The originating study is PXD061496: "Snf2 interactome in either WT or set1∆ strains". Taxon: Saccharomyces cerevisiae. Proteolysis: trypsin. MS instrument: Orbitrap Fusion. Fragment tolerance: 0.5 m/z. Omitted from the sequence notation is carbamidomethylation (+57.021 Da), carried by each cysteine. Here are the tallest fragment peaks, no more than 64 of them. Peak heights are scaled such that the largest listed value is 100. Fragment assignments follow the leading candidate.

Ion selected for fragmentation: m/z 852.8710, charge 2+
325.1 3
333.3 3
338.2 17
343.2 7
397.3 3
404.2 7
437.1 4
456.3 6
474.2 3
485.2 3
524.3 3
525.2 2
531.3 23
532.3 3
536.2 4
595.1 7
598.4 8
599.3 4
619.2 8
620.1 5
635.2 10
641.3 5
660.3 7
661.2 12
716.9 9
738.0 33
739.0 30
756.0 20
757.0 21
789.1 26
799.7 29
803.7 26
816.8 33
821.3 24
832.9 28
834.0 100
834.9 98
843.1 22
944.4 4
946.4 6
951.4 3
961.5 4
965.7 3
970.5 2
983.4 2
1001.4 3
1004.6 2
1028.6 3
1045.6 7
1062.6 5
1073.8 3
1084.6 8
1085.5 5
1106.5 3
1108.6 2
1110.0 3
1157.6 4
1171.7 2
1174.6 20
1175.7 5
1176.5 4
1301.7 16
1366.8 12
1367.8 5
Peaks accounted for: 531.3 [y5], 1174.6 [b11], 1301.7 [y12], 404.2 [b4], 1045.6 [b10], 660.3 [y6], 946.4 [y9], 456.3 [y4-H2O], 1175.7 [b11 M+1], 944.4 [b9], 1157.6 [b11-NH3], 1028.6 [b10-NH3], 333.3 [b3], 532.3 [y5 M+1], 474.2 [y4]
Ranked matches: {"FNAAPEENATEGPS[Formyl]DK": "less likely", "FNAAPEENATEGPSDK[Formyl]": "less likely"}
Too few site-determining ions to place the modification firmly.
Observed mass: 1703.727 Da